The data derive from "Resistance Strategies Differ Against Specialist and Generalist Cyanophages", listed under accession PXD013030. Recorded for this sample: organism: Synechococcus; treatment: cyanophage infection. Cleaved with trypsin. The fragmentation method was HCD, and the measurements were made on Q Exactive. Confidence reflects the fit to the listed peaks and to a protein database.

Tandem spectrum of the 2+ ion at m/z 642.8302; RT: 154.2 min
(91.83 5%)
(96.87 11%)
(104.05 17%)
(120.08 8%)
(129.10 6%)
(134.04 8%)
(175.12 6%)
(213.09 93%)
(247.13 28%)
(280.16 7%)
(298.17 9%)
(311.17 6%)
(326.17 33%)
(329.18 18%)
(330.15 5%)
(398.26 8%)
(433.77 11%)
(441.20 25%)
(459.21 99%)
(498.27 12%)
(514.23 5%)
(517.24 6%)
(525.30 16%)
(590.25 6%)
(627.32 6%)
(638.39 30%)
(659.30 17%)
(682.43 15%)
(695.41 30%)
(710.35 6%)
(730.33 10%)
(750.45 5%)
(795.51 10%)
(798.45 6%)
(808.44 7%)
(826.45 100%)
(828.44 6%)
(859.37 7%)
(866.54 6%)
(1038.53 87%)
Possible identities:
1. KAEPVLGMPDLD | confident
Monoisotopic mass: 1283.6431 Da; Error: +2.1 ppm; Bond coverage: 7 of 11; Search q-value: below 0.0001; Order not fixed by the main ion series: K1-E3, P4-V5, P9-D10
Fragment annotation: 104.05 (immonium M); 134.04 (y1); 213.09 (int. PD); 247.13 (y2); 311.17 (b3-18); 326.17 (int. EPV); 329.18 (b3); 441.20 (y4-18); 459.21 (y4); 498.27 (int. PVLGM); 525.30 (b5); 590.25 (y5); 638.39 (b6); 695.41 (b7); 798.45 (a8); 808.44 (b8-18); 826.45 (b8); 1038.53 (b10)